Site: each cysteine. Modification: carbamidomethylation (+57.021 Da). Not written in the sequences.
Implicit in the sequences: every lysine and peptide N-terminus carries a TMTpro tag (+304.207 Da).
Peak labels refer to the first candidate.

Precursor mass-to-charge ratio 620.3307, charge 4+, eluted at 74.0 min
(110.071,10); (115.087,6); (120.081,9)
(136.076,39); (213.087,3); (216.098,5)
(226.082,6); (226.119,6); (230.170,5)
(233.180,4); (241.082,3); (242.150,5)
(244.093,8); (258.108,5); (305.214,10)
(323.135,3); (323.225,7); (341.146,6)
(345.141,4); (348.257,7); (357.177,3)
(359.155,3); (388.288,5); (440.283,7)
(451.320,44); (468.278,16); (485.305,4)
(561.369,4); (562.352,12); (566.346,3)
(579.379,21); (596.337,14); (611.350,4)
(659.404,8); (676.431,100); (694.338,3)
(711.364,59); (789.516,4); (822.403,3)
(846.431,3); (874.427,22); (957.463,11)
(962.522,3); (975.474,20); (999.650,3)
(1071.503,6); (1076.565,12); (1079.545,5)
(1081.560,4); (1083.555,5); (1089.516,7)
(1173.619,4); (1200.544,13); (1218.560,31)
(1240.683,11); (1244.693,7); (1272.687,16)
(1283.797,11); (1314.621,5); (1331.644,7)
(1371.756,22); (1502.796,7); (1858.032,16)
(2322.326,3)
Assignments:
mz,ion
451.32,y1 +K
579.38,y2 +Q
676.43,y3 +P
789.52,y4 +L
468.28,b1 +Y
596.34,b2 +Q
711.36,b3 +D
874.43,b4 +Y
975.47,b5 +T
1089.52,b6 +N
1218.56,b7 +E
1331.64,b8 +L
561.37,y2-H2O
562.35,y2-NH3
659.40,y3-NH3
694.34,b3-NH3
957.46,b5-H2O
1071.50,b6-H2O
1200.54,b7-H2O
1314.62,b8-NH3
440.28,a1
846.43,a4
216.10,TN internal
226.12,PQ internal
242.15,LQ internal
244.09,QD internal
258.11,QE internal
341.15,QET-H2O internal
345.14,TNE internal
357.18,NEL internal
359.16,QET internal
136.08,imm Y
305.21,whole tag
Likeliest peptide: YQDYTNELQETLPQK 0.99
Chemical formula: C98[13C]14H174N22[15N]4O36 | Calculated mass: 2477.2935 Da | Bond coverage: 12 of 14 | Protein match: Serine/threonine-protein kinase TBK1 (Tbk1, D4A7D3) | Protein positions: 647-661 | Precursor neutral mass: 2477.294 Da

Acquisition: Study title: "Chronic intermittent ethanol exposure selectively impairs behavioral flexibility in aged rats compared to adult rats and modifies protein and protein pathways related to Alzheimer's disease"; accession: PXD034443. Sample from Rattus norvegicus. Conditions of this sample: material: hippocampus; time: aged (70 weeks old at start); tmt mix: ethanol gavage and water gavage rats; fraction: 20. The peptides result from digestion with trypsin. The data come from Q Exactive HF.